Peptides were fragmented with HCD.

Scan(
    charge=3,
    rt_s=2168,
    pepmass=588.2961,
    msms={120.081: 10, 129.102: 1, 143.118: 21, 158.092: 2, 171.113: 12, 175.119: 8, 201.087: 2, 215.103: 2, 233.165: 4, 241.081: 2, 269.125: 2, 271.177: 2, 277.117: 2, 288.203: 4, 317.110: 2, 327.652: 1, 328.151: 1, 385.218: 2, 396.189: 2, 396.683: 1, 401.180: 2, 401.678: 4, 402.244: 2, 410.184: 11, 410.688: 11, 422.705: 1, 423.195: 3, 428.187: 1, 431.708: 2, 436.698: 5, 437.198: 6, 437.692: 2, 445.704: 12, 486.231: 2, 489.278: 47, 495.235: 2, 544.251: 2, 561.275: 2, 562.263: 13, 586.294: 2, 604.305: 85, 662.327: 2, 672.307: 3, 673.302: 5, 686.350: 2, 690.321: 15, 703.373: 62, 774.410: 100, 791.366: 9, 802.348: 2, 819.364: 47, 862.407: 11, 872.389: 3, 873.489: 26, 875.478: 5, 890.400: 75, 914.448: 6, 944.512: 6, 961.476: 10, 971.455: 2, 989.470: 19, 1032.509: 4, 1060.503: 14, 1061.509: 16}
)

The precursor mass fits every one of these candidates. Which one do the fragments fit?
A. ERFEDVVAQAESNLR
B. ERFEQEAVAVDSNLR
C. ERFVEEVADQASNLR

The answer is B, ERFEQEAVAVDSNLR. Matched ions (b and y): 5 for A, 17 for B and 4 for C.

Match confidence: 99%
Interpreted peaks: 120.081 is imm F; 143.118 is internal-AV-CO; 158.092 is y1-NH3; 171.113 is internal-AV; 175.119 is y1; 201.087 is internal-EA; 215.103 is internal-VD; 269.125 is b2-NH3; 271.177 is y2-NH3; 277.117 is internal-FE; 288.203 is y2; 317.110 is internal-DSN; 385.218 is y3-NH3; 401.180 is b6-H2O++; 402.244 is y3; 410.184 is b6++; 410.688 is b6++ iso1; 436.698 is b7-H2O++; 445.704 is b7++; 486.231 is b8-H2O++; 489.278 is y4; 495.235 is b8++; 544.251 is b4-H2O; 561.275 is internal-RFEQ; 562.263 is b4; 586.294 is y5-H2O; 604.305 is y5; 662.327 is a5; 672.307 is b5-H2O; 686.350 is y6-NH3; 690.321 is b5; 703.373 is y6; 774.410 is y7; 791.366 is a6; 819.364 is b6; 862.407 is a7; 872.389 is b7-H2O; 890.400 is b7; 944.512 is y9; 961.476 is a8; 971.455 is b8-H2O; 989.470 is b8; 1032.509 is a9; 1060.503 is b9; 1061.509 is b9 iso1